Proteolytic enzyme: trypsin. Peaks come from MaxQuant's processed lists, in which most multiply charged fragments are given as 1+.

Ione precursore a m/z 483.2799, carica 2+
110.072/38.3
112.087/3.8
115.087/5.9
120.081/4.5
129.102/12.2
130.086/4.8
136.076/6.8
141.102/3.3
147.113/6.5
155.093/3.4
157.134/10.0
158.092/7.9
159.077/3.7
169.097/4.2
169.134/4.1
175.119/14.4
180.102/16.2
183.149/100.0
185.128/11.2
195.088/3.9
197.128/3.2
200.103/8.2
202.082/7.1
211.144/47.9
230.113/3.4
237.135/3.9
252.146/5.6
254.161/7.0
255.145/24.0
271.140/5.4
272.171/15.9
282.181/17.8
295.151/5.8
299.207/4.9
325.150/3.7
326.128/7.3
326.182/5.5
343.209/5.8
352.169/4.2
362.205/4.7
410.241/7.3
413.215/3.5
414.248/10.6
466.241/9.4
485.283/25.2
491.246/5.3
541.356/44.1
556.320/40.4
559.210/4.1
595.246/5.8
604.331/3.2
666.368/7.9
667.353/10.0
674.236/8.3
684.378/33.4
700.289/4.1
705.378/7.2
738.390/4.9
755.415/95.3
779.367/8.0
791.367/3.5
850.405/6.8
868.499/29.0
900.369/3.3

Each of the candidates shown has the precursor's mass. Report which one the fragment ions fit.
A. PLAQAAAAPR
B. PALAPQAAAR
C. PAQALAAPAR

Which one? A, PLAQAAAAPR. Counting the matched b and y ions gives 12 for A, 5 for B and 6 for C.

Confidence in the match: 99%
Fragment matches:
183.149	a2
755.415	y8
211.144	b2
556.320	y6
684.378	y7
868.499	y9
485.283	y5
255.145	y2-NH3
282.181	b3
272.171	y2
175.119	y1
185.128	internal LA
414.248	y4
157.134	internal LA-CO
667.353	y7-NH3
200.103	internal AQ
158.092	y1-NH3
410.241	b4
254.161	y2-H2O
343.209	y3
326.182	y3-NH3
271.140	internal AQA
738.390	y8-NH3
169.097	internal AP
112.087	imm. R-NH3
141.102	internal AP-CO